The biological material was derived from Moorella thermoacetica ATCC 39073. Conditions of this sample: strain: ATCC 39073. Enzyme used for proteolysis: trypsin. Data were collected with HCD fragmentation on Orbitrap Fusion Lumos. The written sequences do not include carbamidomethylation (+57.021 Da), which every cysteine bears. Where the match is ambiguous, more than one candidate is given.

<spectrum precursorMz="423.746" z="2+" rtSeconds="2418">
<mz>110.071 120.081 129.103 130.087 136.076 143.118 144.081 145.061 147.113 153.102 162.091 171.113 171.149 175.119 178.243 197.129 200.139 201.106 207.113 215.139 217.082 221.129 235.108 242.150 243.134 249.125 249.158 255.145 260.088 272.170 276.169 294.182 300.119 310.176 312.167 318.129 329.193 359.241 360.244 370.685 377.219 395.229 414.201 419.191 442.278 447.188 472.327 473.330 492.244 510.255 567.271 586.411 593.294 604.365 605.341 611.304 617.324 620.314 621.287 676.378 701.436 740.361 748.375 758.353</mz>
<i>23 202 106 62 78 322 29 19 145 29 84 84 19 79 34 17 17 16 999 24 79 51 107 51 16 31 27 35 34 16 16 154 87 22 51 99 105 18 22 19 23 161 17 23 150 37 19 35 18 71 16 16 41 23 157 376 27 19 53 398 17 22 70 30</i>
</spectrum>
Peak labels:
y6: 676.378
a2: 143.118
y5: 605.341
y4: 442.278
y3: 329.193
b2: 171.113
y1: 175.119
immonium Y: 136.076
b3: 242.150
y3-17: 312.167
y2-17: 255.145
b2-18: 153.102
y2: 272.170
Possible identities:
* GIAYLGPR 99%
Mods: none
Intensity explained: 30%
Residues whose order the peaks leave open: G1-I2